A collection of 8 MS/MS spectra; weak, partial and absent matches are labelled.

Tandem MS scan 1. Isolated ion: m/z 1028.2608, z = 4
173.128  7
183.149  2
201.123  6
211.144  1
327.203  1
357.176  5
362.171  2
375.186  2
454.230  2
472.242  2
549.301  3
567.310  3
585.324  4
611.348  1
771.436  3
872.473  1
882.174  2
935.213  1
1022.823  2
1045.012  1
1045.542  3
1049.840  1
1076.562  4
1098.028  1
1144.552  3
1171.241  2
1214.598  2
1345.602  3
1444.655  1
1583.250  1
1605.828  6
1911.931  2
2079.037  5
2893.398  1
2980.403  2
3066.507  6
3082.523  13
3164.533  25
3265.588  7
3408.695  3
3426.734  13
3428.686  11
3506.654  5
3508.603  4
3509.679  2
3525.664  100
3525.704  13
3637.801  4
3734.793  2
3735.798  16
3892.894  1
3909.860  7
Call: TVSSPIPYTPSPSSSRPISPGLSY[Phospho]ASHTVGFTPPTSLTR
Posterior probability: 0.40
Other possibilities: TVSSPIPYTPSPSSSRPIS[Phospho]PGLSYASHTVGFTPPTSLTR [0.15]; TVSSPIPYTPS[Phospho]PSSSRPISPGLSYASHTVGFTPPTSLTR [0.10]
The peaks do not settle the modification site.
Peak assignments (first sequence): 173.128 [a2] | 183.149 [int PI-CO] | 201.123 [b2] | 211.144 [int PI] | 357.176 [b4-H2O] | 362.171 [int PYT] | 375.186 [b4] | 454.230 [b5-H2O] | 472.242 [b5] | 567.310 [b6-H2O] | 585.324 [b6] | 771.436 [y7] | 872.473 [y8] | 1076.562 [y10] | 1911.931 [y36^2] | 2079.037 [b21-NH3] | 2980.403 [y28] | 3164.533 [y30] | 3265.588 [y31] | 3428.686 [y32] | 3525.704 [y33] | 3735.798 [y35] | 3892.894 [y37-NH3] | 3909.860 [y37]

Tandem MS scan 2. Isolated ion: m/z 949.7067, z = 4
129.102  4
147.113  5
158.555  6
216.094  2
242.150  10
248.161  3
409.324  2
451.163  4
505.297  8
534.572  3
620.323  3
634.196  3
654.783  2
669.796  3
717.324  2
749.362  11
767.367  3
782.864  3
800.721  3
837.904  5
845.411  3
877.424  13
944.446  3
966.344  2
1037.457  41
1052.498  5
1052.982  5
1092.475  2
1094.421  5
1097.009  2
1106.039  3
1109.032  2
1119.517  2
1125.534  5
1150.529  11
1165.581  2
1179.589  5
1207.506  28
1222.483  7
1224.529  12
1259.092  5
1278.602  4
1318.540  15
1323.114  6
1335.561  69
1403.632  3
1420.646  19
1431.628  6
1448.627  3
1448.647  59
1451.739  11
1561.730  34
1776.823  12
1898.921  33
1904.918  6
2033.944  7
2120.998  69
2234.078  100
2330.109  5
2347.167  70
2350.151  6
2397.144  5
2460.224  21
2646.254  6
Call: LQPHPM[Oxidation]DEQDQLLLSEKPQLC[Carbamidomethyl]QLC[Carbamidomethyl]QEDGSLTK picked at isotope +1
Posterior probability: 0.90
Other possibilities: -
Explained intensity: 80%
Bonds covered: 19 of 31
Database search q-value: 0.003
Residues the ladder does not order: L1-Q2, P3-Q9, P18-C21, G28-L30
Peak assignments: 129.102 [y1-H2O] | 147.113 [y1] | 242.150 [b2] | 248.161 [y2] | 505.297 [y5] | 620.323 [y6] | 749.362 [y7] | 837.904 [b14^2] | 877.424 [y8] | 944.446 [y16-NH3^2] | 1037.457 [y9] | 1052.498 [y18-NH3^2] | 1092.475 [b9] | 1109.032 [y19-NH3^2] | 1150.529 [y10] | 1165.581 [y20-NH3^2] | 1207.506 [b10] | 1278.602 [y11] | 1318.540 [b11-NH3] | 1335.561 [b11] | 1420.646 [a12] | 1431.628 [b12-NH3] | 1448.647 [b12] | 1561.730 [b13] | 1776.823 [y15] | 1904.918 [y16] | 2033.944 [y17] | 2120.998 [y18] | 2234.078 [y19] | 2330.109 [y20-NH3] | 2347.167 [y20] | 2460.224 [y21]

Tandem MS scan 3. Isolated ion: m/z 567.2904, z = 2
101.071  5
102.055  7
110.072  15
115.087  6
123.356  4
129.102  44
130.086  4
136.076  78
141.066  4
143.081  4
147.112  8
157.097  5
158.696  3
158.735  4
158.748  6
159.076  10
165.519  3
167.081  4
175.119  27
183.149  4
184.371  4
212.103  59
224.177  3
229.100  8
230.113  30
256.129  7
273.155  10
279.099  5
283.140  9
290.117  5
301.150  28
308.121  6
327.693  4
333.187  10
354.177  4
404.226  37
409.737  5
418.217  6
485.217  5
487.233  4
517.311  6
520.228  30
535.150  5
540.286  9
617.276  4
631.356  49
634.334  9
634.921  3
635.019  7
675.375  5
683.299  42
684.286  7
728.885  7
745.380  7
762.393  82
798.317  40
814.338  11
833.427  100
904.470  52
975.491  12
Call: ASAAAMNLASAR
Posterior probability: 0.99
Other possibilities: -
Explained intensity: 56%
Bonds covered: 9 of 11
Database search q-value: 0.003
Source protein: Serine/arginine repetitive matrix protein 2 (SRRM2, Q9UQ35)
Residues the ladder does not order: A1-S2, S10-A11
Peak assignments: 115.087 [int AA-CO] | 141.066 [b2-H2O] | 143.081 [int AA] | 159.076 [b2] | 175.119 [y1] | 212.103 [b3-H2O] | 230.113 [b3] | 273.155 [a4] | 283.140 [b4-H2O] | 301.150 [b4] | 333.187 [y3] | 354.177 [b5-H2O] | 404.226 [y4] | 485.217 [b6-H2O] | 517.311 [y5] | 617.276 [b7] | 631.356 [y6] | 762.393 [y7] | 833.427 [y8] | 904.470 [y9] | 975.491 [y10]

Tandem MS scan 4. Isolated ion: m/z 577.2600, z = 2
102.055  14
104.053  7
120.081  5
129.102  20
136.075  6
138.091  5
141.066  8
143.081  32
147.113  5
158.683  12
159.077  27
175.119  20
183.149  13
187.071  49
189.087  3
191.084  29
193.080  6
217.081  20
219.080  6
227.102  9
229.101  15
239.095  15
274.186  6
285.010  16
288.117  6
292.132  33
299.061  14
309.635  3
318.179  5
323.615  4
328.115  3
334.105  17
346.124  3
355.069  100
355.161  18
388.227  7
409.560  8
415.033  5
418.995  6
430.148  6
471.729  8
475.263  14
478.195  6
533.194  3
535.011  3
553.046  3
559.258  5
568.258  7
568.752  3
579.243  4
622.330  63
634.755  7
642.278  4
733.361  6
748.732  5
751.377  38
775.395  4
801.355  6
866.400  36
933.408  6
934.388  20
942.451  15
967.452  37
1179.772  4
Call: GETDEFSNVR
Posterior probability: 0.99
Other possibilities: -
Explained intensity: 39%
Bonds covered: 8 of 9
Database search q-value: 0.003
Source protein: Acyl-CoA-binding domain-containing protein 5 (ACBD5, Q5T8D3)
Residues the ladder does not order: G1-E2
Peak assignments: 102.055 [immonium E] | 120.081 [immonium F] | 159.077 [a2] | 175.119 [y1] | 187.071 [b2] | 274.186 [y2] | 288.117 [b3] | 328.115 [int ETD-H2O] | 346.124 [int ETD] | 388.227 [y3] | 475.263 [y4] | 478.195 [int EFSN] | 568.258 [parent-H2O^2] | 568.752 [parent-NH3^2] | 622.330 [y5] | 733.361 [y6-H2O] | 751.377 [y6] | 866.400 [y7] | 967.452 [y8]

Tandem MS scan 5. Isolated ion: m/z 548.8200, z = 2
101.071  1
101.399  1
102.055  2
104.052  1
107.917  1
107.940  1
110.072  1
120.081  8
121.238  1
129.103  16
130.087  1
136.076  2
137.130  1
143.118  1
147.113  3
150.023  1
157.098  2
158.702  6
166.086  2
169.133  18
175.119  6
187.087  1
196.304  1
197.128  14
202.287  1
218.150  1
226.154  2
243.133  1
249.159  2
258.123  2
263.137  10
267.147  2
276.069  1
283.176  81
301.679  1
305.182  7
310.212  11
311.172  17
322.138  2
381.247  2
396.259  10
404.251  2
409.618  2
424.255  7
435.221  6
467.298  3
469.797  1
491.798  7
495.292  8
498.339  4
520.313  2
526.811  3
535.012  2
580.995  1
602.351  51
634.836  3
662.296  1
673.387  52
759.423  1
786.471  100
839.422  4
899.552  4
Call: GGT[Dehydrated]ILAPTVSAK
Posterior probability: 0.90
Other possibilities: -
Explained intensity: 82%
Bonds covered: 10 of 11
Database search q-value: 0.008
Source protein: Probable ATP-dependent RNA helicase DDX46 (DDX46, Q7L014)
Residues the ladder does not order: P7-T8
Peak assignments: 129.103 [y1-H2O] | 130.087 [y1-NH3] | 147.113 [y1] | 169.133 [int T[Dehydrated]I-CO] | 197.128 [int T[Dehydrated]I] | 218.150 [y2] | 283.176 [a4] | 301.679 [y6^2] | 305.182 [y3] | 310.212 [int T[Dehydrated]IL] | 311.172 [b4] | 381.247 [int T[Dehydrated]ILA] | 396.259 [a5] | 404.251 [y4] | 424.255 [b5] | 467.298 [a6] | 491.798 [y10^2] | 495.292 [b6] | 520.313 [y11^2] | 602.351 [y6] | 673.387 [y7] | 786.471 [y8] | 899.552 [y9]

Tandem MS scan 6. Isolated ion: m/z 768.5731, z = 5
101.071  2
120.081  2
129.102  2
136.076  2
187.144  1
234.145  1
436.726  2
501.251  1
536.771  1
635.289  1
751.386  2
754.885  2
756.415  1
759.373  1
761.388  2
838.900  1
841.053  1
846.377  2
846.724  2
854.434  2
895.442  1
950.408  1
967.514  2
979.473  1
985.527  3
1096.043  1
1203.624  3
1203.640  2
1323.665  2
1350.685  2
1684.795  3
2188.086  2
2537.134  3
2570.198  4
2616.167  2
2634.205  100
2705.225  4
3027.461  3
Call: HKFMVQTIFAPPNTSDMEAVWKEAKPDELM[Oxidation]DSK picked at isotope +2
Posterior probability: 0.55
Other possibilities: -
Peak assignments: 101.071 [immonium Q] | 120.081 [immonium F] | 129.102 [y1-H2O] | 234.145 [y2] | 436.726 [b7^2] | 846.377 [y22^3] | 854.434 [b7-H2O] | 950.408 [y8] | 967.514 [b8-H2O] | 985.527 [b8] | 1203.640 [b10] | 2537.134 [y22] | 2570.198 [y23-CH4SO] | 2616.167 [y23-H2O] | 2634.205 [y23] | 2705.225 [y24]

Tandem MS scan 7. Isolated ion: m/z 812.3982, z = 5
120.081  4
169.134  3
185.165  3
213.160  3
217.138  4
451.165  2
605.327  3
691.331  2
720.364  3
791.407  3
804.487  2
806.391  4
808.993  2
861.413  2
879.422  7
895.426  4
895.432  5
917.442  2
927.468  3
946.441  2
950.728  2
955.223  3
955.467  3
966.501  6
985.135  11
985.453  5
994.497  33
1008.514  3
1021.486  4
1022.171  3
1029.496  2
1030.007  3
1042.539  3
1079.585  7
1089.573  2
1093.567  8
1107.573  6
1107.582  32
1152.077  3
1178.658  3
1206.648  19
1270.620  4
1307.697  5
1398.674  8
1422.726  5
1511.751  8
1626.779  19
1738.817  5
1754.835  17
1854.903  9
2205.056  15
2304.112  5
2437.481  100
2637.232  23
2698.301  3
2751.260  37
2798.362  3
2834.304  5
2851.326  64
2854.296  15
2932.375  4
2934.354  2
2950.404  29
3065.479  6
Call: SADHKNLEVIVTN[Deamidated]GYDKDGFVQDIQNDIHASSSLNGR
Posterior probability: 0.85
Other possibilities: -
Explained intensity: 44%
Bonds covered: 16 of 36
Source protein: Acyl-CoA-binding domain-containing protein 5 (ACBD5, Q5T8D3)
Residues the ladder does not order: S1-E8, G14-D16, K17-G19, N26-H29, S31-R37
Peak assignments: 120.081 [immonium F] | 185.165 [int VI-CO] | 213.160 [int VI] | 691.331 [y13-NH3^2] | 720.364 [y7] | 791.407 [y8] | 808.993 [parent-NH3^5] | 879.422 [b16^2] | 895.426 [b8] | 927.468 [y17^2] | 966.501 [a9] | 994.497 [b9] | 1022.171 [y28^3] | 1029.496 [b19^2] | 1030.007 [b19^2 iso1] | 1079.585 [a10] | 1089.573 [b10-H2O] | 1107.582 [b10] | 1178.658 [a11] | 1206.648 [b11] | 1270.620 [y12] | 1307.697 [b12] | 1398.674 [y13] | 1422.726 [b13] | 1511.751 [y14] | 1626.779 [y15] | 1754.835 [y16] | 2205.056 [b20] | 2304.112 [b21] | 2751.260 [y25] | 2834.304 [y26-H2O] | 2934.354 [y27-NH3]

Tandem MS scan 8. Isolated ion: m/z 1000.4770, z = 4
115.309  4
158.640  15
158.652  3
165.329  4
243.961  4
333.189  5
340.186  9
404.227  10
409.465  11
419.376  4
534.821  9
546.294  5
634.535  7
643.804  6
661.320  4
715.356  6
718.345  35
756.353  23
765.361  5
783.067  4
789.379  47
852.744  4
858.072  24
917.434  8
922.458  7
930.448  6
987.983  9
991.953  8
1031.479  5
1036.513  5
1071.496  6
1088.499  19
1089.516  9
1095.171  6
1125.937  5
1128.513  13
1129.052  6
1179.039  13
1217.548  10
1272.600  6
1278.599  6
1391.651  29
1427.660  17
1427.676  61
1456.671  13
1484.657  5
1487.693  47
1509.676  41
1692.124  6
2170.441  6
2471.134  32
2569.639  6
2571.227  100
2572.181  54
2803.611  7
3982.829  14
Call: no confident match

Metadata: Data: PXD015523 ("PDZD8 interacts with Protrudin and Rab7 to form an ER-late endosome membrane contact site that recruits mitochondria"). Taxon: Homo sapiens. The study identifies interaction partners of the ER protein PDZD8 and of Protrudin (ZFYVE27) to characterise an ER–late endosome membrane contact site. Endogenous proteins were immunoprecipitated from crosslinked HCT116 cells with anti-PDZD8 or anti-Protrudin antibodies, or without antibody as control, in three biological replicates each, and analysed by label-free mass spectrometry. The digest was prepared with trypsin. The data come from Q Exactive Plus. Fragment m/z values are singly charged equivalents where a charge could be assigned, and as recorded otherwise.